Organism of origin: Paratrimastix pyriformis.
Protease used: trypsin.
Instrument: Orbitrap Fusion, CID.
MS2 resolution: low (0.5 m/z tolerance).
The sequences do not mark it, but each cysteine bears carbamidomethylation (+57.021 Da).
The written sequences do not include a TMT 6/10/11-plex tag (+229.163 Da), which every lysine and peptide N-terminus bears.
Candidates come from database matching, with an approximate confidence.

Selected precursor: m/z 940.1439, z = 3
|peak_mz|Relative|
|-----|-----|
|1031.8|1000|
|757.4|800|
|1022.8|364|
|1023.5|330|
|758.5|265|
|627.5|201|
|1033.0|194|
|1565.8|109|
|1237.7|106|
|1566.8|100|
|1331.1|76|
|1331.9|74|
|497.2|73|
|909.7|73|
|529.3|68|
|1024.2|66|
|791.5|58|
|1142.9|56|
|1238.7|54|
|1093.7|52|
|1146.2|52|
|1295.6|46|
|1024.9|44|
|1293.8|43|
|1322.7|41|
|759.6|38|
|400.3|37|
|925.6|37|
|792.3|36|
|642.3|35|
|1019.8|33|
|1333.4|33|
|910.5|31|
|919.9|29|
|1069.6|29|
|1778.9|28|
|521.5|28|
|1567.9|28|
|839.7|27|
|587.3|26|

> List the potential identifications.
GLELDQRPDLTNPACAGFVWSSR
Estimated confidence: 0.99
Not ruled out: n/a

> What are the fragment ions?
y8 (909.7), y9 +C (1069.6), y11 +PA (1237.7), y14 +LTN (1565.8), y18++ (1031.8), b2 +GL (400.3), b3 +E (529.3), b4 +L (642.3), b5 +D (757.4), b7++ +QR (521.5), b9++ +PD (627.5), b12++ +LTN (791.5), b17++ (1019.8), b19++ +FV (1142.9), b22++ +WSS (1322.7), y18-H2O++ (1022.8), b7-H2O (1023.5), b5 M+1 (758.5), y11 M+1 (1238.7), y14 M+1 (1566.8)